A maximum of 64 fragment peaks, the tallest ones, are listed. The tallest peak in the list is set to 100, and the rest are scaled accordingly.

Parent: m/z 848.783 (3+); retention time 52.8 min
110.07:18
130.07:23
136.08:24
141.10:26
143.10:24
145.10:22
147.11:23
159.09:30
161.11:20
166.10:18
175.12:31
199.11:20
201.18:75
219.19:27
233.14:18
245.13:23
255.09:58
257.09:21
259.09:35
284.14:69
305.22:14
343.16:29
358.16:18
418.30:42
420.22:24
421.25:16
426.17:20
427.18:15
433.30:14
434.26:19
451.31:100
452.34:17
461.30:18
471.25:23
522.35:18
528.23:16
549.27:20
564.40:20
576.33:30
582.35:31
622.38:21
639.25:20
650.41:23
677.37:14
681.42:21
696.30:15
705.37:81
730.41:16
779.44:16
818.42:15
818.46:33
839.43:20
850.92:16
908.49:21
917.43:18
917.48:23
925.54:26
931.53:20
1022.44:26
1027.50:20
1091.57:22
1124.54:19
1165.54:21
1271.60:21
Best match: [iTRAQ8plex]-GVDEIIC[Carbamidomethyl]ISVNDPFVMK[iTRAQ8plex]
Match confidence: 0.99
Lower-ranked matches: nothing close
Chemical formula: C99[13C]14H186N26[15N]2O33S2
Intensity explained: 25%
Bond coverage: 10 of 16
Measured neutral mass: 2543.327 Da
Residues the ladder does not order: G1-V2, I8-D12, P13-F14
Peak identities: y1 451.31, y2 582.35, y3 681.42, y5 925.54, b2 461.30, b3 576.33, b4 705.37, b5 818.46, b6 931.53, b7 1091.57, a2 433.30, a4 677.37

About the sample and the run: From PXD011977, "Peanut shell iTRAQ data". The sample was taken from Arachis hypogaea. Experimental condition: run type: fraction series; material: shell; extract: high-pH reversed-phase peptide fraction; itraq channels: mixed treatment conditions. Proteins were proteolysed with trypsin. Spectra were acquired on TripleTOF 5600.